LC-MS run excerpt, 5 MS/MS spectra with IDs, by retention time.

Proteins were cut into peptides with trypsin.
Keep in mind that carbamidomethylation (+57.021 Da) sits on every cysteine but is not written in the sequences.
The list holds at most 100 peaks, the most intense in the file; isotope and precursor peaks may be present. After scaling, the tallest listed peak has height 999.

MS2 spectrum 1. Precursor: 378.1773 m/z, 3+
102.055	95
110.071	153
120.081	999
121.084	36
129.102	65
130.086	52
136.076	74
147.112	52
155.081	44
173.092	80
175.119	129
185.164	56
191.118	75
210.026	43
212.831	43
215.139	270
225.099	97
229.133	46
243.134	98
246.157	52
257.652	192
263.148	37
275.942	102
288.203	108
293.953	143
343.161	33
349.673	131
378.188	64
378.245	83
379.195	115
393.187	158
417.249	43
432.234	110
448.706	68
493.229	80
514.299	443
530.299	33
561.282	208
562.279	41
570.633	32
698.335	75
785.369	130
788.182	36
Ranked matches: {"FAESHEWAR": "secure"}
Chemical formula: C51H69N15O15; Precursor mass error: +0.3 ppm; Explained intensity: 53%; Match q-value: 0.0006; Observed mass: 1131.510 Da
Peak annotations:
175.119  y1
246.157  y2
432.234  y3
561.282  y4
698.335  y5
349.673  y5++
785.369  y6
393.187  y6++
493.229  y8++
229.133  y2-NH3
448.706  y7-H2O++
191.118  a2
225.099  internal-SH
102.055  immonium E
110.071  immonium H
120.081  immonium F
121.084  immonium F M+1

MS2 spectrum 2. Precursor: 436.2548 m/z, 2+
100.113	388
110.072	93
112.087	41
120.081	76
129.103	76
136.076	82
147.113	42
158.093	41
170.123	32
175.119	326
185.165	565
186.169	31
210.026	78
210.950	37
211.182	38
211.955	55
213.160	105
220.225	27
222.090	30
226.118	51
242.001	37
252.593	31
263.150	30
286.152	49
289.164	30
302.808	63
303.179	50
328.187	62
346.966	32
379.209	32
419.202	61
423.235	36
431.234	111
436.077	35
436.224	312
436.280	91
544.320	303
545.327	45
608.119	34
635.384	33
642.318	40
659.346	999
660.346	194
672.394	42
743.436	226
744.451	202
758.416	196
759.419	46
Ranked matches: {"LVDQLQR": "probable"}
Chemical formula: C37H66N12O12; Precursor mass error: +3.1 ppm; Explained intensity: 55%; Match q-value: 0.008; Observed mass: 870.495 Da
Peak annotations:
175.119  y1
303.179  y2
544.320  y4
659.346  y5
758.416  y6
213.160  b2
328.187  b3
158.093  y1-NH3
286.152  y2-NH3
642.318  y5-NH3
185.165  a2
112.087  immonium R-NH3
186.169  a2 M+1
545.327  y4 M+1
660.346  y5 M+1
759.419  y6 M+1

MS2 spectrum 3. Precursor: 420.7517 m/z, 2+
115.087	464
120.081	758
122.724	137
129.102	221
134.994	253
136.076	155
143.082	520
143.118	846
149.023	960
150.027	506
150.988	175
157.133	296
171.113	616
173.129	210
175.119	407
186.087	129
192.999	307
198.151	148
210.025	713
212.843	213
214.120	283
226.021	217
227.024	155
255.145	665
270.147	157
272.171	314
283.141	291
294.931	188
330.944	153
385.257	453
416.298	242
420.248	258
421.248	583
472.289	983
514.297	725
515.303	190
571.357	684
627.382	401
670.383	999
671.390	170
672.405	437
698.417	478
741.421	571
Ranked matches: {"AAAIELPR": "probable"}
Chemical formula: C37H65N11O11; Precursor mass error: +2.8 ppm; Explained intensity: 28%; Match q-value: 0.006; Observed mass: 839.489 Da
Peak annotations:
175.119  y1
272.171  y2
385.257  y3
514.297  y4
627.382  y5
698.417  y6
143.082  b2
214.120  b3
255.145  y2-NH3
115.087  a2
515.303  y4 M+1

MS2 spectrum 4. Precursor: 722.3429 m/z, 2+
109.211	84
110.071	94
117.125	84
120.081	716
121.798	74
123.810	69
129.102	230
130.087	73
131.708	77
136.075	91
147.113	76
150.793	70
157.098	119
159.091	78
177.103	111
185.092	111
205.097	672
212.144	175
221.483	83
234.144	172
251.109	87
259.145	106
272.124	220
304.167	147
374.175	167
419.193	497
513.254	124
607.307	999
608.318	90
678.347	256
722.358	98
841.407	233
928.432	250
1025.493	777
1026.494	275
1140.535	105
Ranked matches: {"FGVDPSYAPFESK": "secure"}
Chemical formula: C68H94N14O21; Precursor mass error: -0.4 ppm; Explained intensity: 80%; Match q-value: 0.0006; Observed mass: 1442.671 Da
Peak annotations:
147.113  y1
234.144  y2
607.307  y5
678.347  y6
841.407  y7
928.432  y8
1025.493  y9
513.254  y9++
205.097  b2
304.167  b3
419.193  b4
129.102  y1-H2O
130.087  y1-NH3
177.103  a2
157.098  internal-GV
185.092  internal-PS
272.124  internal-GVD
120.081  immonium F
136.075  immonium Y
1026.494  y9 M+1

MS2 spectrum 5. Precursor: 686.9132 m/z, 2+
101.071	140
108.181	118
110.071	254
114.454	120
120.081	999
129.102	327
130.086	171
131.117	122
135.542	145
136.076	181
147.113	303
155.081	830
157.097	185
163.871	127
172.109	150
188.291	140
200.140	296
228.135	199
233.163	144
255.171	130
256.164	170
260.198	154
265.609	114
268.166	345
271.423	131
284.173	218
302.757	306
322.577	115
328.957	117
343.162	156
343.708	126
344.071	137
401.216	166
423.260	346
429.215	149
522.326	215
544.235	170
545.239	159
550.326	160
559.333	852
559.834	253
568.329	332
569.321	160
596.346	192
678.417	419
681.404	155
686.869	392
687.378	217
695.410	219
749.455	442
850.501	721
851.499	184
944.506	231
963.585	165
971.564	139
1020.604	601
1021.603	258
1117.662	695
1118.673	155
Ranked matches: {"VGVPGLTAGVVYLK": "secure"}
Chemical formula: C65H109N15O17; Precursor mass error: -0.5 ppm; Explained intensity: 56%; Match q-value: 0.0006; Observed mass: 1371.812 Da
Peak annotations:
147.113  y1
260.198  y2
423.260  y3
522.326  y4
678.417  y6
749.455  y7
850.501  y8
963.585  y9
1020.604  y10
1117.662  y11
559.333  y11++
157.097  b2
256.164  b3
695.410  b8
130.086  y1-NH3
550.326  y11-H2O++
129.102  a2
155.081  internal-PG
228.135  internal-AGV
268.166  internal-PGL
136.076  immonium Y
559.834  y11++ M+1
851.499  y8 M+1
1021.603  y10 M+1
1118.673  y11 M+1